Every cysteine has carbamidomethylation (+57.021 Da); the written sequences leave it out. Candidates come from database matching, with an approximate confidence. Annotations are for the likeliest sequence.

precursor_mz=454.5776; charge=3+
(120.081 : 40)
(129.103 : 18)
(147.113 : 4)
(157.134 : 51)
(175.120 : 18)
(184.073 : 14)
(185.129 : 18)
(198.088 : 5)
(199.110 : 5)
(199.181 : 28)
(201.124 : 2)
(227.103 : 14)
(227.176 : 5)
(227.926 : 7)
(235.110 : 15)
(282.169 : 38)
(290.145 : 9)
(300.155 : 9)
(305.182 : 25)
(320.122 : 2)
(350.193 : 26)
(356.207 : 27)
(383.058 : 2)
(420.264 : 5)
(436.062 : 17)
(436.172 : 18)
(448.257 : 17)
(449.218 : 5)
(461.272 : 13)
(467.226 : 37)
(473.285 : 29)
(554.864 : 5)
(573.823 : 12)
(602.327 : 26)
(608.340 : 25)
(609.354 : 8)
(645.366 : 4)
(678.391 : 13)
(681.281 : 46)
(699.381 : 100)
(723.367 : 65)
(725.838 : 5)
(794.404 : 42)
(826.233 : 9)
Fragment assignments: 175.120 = y1; 198.088 = b3-18; 350.193 = y6(2+); 448.257 = y8(2+); 449.218 = b6-18; 467.226 = b6; 473.285 = y4; 573.823 = y11(2+); 602.327 = y5; 699.381 = y6
Leading candidate: GSAPPGPVPEGQIR 90%
Modified residues: none
Theoretical neutral mass: 1360.7099 Da
Precursor mass error: +0.8 ppm
Matched intensity: 31%
Cleavages seen: 6 of 13
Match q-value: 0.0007
Source protein: Glutathione S-transferase omega-1 (Gsto1, O09131)
Protein's organism: Mus musculus

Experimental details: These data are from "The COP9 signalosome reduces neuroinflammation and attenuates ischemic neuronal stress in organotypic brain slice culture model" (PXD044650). Sample from Mus musculus. The sample: strain: BV2; material: BV2 microglial cells lysate; time: 6 h. Enzyme: trypsin. Which instrument? Q Exactive HF.